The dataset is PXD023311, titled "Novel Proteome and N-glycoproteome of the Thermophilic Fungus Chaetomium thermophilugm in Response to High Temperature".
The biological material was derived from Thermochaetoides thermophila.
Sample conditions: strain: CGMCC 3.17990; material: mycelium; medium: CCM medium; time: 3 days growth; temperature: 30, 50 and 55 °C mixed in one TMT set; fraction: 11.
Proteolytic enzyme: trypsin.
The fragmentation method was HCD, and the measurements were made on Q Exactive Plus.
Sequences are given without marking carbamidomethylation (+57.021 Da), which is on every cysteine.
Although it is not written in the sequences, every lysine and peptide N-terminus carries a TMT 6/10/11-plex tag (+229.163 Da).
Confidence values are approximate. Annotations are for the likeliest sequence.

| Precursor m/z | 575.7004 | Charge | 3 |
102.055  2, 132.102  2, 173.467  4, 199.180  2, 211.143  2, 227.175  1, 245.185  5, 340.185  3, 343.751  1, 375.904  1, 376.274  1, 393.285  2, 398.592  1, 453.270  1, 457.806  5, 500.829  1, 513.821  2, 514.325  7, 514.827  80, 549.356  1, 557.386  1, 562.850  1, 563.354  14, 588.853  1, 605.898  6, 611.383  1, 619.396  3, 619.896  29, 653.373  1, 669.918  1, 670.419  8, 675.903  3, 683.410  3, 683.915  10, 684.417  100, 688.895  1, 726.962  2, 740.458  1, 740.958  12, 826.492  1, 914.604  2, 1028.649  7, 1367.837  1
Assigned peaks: 132.102 y1; 245.185 y2; 343.751 b2++; 393.285 b3++; 914.604 b4; 457.806 b4++; 1028.649 b5; 514.827 b5++; 563.354 b6++; 619.896 b7++; 1367.837 b8; 684.417 b8++; 740.958 b9++; 227.175 y2-H2O; 611.383 b7-NH3++; 675.903 b8-NH3++; 211.143 internal PL; 340.185 internal PLE; 453.270 internal PLEL; 102.055 immonium E
Proposed peptide: KVVENPLELLL
Certainty: secure, 99%
Other candidates: none close
Formula: C75[13C]8H143N15[15N]2O21 | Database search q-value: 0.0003 | From protein: Dihydrolipoyllysine-residue acetyltransferase component of pyruvate dehydrogenase complex, mitochondrial (CTHT_0032020, G0S4X6) | Observed mass: 1724.079 Da